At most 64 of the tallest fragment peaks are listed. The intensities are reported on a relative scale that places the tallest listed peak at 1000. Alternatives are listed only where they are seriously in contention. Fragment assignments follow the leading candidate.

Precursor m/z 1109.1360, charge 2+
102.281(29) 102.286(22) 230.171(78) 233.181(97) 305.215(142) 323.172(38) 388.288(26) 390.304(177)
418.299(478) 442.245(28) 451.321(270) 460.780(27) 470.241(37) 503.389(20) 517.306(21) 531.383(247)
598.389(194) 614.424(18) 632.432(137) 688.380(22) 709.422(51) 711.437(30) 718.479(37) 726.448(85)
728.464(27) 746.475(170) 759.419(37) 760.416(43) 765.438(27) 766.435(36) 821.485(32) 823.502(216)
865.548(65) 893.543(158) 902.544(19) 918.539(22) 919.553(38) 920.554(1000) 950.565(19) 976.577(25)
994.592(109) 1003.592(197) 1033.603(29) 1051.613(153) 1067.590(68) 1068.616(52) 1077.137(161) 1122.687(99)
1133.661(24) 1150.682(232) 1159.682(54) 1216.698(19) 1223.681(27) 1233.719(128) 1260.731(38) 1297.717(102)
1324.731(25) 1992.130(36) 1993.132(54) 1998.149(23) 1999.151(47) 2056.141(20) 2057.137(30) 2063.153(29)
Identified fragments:
451.321  y1
598.389  y2
726.448  y3
823.502  y4
920.554  y5
1067.590  y6
1223.681  y8
1324.731  y9
418.299  b1
531.383  b2
632.432  b3
746.475  b4
893.543  b5
994.592  b6
1051.613  b7
1150.682  b8
1297.717  b9
709.422  y3-17
1003.592  y6-64
1159.682  y8-64
1260.731  y9-64
614.424  b3-18
728.464  b4-18
976.577  b6-18
1033.603  b7-18
1133.661  b8-17
1233.719  b9-64
390.304  a1
503.389  a2
718.479  a4
865.548  a5
1122.687  a8
1077.137  parent-64^2
323.172  internal PPQ
470.241  internal PPQF
305.215  whole tag
Top hit: [+304.2071]-ILTNFTGVM[+15.9949]PPQFK[+304.2071]
Reliability: firm, 99%
Not ruled out: none
Error: +2.3 ppm
Explained intensity: 84%
Backbone bonds with an ion: 13 of 13
Protein's organism: Homo sapiens
Precursor neutral mass: 2216.257 Da
Order not fixed by the main ion series: none

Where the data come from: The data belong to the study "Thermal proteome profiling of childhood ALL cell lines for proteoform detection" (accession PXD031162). This one is from Homo sapiens. Sample details: material: cells; health: childhood B cell precursor acute lymphoblastic leukemia; extract: soluble protein after heat treatment; fraction: 56. Proteins were digested with trypsin. Spectra were acquired by HCD fragmentation; the instrument was Q Exactive HF.